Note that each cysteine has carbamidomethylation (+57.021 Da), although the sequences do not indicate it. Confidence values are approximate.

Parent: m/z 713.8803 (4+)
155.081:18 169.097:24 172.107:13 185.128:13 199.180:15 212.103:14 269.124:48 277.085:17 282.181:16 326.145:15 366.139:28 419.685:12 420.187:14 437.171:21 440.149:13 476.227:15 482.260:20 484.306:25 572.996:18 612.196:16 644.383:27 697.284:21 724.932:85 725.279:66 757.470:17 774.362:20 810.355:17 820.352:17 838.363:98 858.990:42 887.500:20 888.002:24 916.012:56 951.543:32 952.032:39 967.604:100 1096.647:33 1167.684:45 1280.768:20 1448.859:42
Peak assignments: 155.08 (GP internal); 169.10 (PA internal); 185.13 (IA internal); 212.10 (NP internal); 269.12 (PGN internal); 277.09 (b2); 282.18 (PAL internal); 326.15 (GPGN internal); 440.15 (b3); 482.26 (PALAE internal); 484.31 (y8 2+); 573.00 (y16 3+); 612.20 (b5); 644.38 (y5); 697.28 (a6); 724.93 (y13 2+); 725.28 (b6); 757.47 (y6); 774.36 (b7-CH4SO); 820.35 (b7-H2O); 838.36 (b7); 858.99 (y16 2+); 887.50 (y17 2+); 888.00 (y17 2+ isotope); 916.01 (y18 2+); 967.60 (y8); 1096.65 (y9); 1167.68 (y10); 1280.77 (y11); 1448.86 (y13)
ID: M[Oxidation]EYDGILIAGGPGNPALAEPLIQNVRK [0.99]
Formula: C126H206N34O39S
Error: +0.7 ppm
Matched intensity: 83%
Cleavages seen: 15 of 26
Observed mass: 2851.492 Da
Order not shown by the fragments: M1-E2, D4-G5, I8-A9, P12-N14, P15-A16, P20-L21, Q23-K27

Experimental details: Sample origin: Homo sapiens. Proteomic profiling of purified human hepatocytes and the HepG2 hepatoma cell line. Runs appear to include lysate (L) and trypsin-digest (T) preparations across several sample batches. Sample details: method: Q Exactive, LC-MS/MS. Proteins were cut into peptides with trypsin. Which fragmentation method? HCD.